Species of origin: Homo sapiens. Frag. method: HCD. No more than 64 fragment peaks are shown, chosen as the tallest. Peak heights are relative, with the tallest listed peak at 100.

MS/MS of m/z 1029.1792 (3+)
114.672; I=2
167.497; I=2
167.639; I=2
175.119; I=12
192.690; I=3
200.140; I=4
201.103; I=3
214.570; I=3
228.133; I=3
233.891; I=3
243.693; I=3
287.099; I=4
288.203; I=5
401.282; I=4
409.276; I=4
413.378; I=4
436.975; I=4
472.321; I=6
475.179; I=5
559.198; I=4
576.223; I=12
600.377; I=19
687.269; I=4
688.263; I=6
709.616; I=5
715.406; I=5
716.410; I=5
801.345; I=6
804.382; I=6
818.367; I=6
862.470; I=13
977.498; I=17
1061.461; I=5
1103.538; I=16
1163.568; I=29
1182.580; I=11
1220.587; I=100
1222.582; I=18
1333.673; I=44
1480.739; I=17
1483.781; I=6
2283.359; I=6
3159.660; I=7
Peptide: IQKGVFEVKSTN(+0.98)GDTFLGGEDFDQALLR
Confidence in the match: 65%
Other possibilities: IQ(+0.98)KGVFEVKSTNGDTFLGGEDFDQALLR [15%]; IQKGVFEVKSTNGDTFLGGEDFDQALLR at M+1 [10%]
From protein: Stress-70 protein, mitochondrial (HSPA9, P38646)
Residues: 257-284
Taxon: Homo sapiens
Fragment annotation (best match):
- 1220.587: y11
- 1333.673: y12
- 1163.568: y10
- 600.377: y5
- 1480.739: y13
- 977.498: y8
- 1103.538: b21-H2O²⁺
- 862.470: y7
- 175.119: y1
- 472.321: y4
- 715.406: y6
- 288.203: y2
- 401.282: y3
- 228.133: int LGG